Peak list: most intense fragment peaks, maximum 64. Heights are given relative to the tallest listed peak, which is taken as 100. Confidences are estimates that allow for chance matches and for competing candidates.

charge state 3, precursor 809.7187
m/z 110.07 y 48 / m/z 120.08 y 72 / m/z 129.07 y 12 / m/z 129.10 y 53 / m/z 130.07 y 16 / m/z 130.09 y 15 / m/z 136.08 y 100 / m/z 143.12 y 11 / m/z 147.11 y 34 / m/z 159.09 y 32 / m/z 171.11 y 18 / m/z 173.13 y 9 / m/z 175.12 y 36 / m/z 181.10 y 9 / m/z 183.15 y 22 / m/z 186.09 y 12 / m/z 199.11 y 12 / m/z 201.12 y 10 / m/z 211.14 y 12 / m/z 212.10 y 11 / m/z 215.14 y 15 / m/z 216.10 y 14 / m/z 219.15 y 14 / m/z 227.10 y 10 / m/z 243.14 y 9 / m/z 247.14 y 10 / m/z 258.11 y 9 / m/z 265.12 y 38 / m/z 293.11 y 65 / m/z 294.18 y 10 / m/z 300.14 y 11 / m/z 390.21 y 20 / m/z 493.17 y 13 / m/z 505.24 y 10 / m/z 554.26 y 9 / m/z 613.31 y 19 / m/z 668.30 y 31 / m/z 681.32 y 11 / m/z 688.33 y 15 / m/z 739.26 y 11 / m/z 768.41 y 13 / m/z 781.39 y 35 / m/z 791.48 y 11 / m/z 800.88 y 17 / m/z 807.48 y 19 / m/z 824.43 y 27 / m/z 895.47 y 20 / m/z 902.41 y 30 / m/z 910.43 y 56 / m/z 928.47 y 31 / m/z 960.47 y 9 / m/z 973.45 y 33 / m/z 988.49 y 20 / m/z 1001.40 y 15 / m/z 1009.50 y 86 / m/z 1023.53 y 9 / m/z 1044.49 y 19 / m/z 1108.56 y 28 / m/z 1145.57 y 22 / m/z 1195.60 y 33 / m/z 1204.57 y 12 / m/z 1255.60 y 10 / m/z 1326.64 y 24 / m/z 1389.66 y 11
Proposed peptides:
1) FTNIHPFAPTEQAAGYQEMFK, probability 90%
Mods: none; Molecular formula: C112H159N27O32S; Precursor error: -0.9 ppm; Intensity explained: 34%; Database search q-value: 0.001; Termini: one end was not made by the enzyme; Residues whose order the peaks leave open: F1-H5, P6-A8, P9-Q12, G15-Q17, E18-M19
Annotation: 110.07: imm. H, 120.08: imm. F, 129.10: y1-H2O+, 130.09: y1-NH3+, 136.08: imm. Y, 147.11: y1+, 294.18: y2+, 554.26: y4+, 613.31: b5+, 902.41: y7+, 928.47: b8+, 973.45: y8+, 1044.49: y9+, 1108.56: b10-H2O+

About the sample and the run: Peptides were generated by digestion with trypsin. Fragmentation by HCD.